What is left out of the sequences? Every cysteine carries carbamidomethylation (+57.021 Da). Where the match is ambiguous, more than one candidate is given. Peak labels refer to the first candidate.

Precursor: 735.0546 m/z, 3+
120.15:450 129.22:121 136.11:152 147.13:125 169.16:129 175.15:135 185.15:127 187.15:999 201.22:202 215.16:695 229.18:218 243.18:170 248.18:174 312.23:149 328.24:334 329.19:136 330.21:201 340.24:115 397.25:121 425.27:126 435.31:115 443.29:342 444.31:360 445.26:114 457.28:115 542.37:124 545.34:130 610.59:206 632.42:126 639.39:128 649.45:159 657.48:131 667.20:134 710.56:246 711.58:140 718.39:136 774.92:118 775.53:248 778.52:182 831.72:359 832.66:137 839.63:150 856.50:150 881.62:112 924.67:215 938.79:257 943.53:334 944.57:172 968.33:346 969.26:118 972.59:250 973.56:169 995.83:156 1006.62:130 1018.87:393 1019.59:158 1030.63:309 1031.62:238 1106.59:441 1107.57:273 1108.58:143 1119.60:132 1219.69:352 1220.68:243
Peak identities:
136.11 → imm. Y
147.13 → y1
187.15 → a2
215.16 → b2
248.18 → y2
328.24 → b3
330.21 → y3-NH3
425.27 → b4-H2O
443.29 → b4
444.31 → y4
445.26 → y4 iso1
542.37 → b5
545.34 → y5
610.59 → y11++
632.42 → y6
667.20 → y12++
710.56 → y13++
774.92 → y14++
831.72 → y15++
856.50 → y8
938.79 → y17++
943.53 → y9
944.57 → y9 iso1
1106.59 → y10
1107.57 → y10 iso1
1219.69 → y11
1220.68 → y11 iso1
Likeliest peptide: DVIDVLESILYSSHSTPVTK (secure, 99%)
Formula: C98H159N23O34
Calculated monoisotopic mass: 2202.1420 Da
Mass error: -0.0 ppm
Explained intensity: 53%
Cleavages seen: 16 of 19
From protein: AP-1 complex subunit gamma (A0A913YN27)
Location: 503-522
Neutral mass: 2202.142 Da
Residues the ladder does not order: D1-V2, S13-H14, P17-V18

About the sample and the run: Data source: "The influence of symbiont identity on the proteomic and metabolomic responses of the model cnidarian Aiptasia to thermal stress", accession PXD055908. The material is from Exaiptasia diaphana. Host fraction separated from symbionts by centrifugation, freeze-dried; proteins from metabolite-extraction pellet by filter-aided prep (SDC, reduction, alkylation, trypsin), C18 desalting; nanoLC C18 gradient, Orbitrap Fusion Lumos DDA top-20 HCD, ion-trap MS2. Sample conditions: material: host tissue fraction (symbionts removed). The proteins were cleaved with trypsin. The measurements used Orbitrap Fusion Lumos as the mass spectrometer and HCD for fragmentation. Fragments were measured at unit resolution, so match them within 0.5 m/z.